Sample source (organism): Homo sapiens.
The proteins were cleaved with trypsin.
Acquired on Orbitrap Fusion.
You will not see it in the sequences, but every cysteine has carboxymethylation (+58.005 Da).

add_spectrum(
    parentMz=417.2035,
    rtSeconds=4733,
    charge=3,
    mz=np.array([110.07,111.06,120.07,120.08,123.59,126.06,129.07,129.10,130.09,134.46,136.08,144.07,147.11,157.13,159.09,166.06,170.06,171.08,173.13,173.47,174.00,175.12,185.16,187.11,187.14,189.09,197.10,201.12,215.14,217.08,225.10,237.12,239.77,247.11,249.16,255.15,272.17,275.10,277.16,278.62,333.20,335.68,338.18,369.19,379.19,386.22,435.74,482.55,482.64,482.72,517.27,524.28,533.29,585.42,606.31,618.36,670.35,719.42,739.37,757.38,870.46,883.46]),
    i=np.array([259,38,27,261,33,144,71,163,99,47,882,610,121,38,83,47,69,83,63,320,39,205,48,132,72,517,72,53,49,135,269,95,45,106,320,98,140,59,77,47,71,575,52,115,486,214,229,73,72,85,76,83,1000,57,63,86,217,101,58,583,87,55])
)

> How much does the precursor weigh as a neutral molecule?
It comes to 1248.589 Da, via (m/z − 1.00728) × 3.

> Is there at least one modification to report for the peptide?
Negative.

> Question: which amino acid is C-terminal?
R (arginine).

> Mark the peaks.
* 110.07 = H immonium
* 120.08 = F immonium
* 136.08 = Y immonium
* 173.13 = int. LS-28
* 175.12 = y1
* 189.09 = a2
* 197.10 = int. SH-28
* 201.12 = int. LS
* 217.08 = b2
* 225.10 = int. SH
* 249.16 = int. YL-28
* 255.15 = y2-17
* 272.17 = y2
* 277.16 = int. YL
* 335.68 = y5^2
* 369.19 = y3-17
* 379.19 = y6^2
* 386.22 = y3
* 435.74 = y7^2
* 517.27 = y8^2
* 533.29 = y4
* 670.35 = y5
* 739.37 = y6-18
* 757.38 = y6
* 870.46 = y7

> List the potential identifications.
DTYLSHFNPR
Certainty: almost certain

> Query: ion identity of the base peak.
The peak at m/z 533.29 is y4: the last 4 residues (FNPR), charge 1+.

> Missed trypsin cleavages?
None present.

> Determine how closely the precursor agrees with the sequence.
Calculated m/z: 417.2035; error: -0.1 ppm.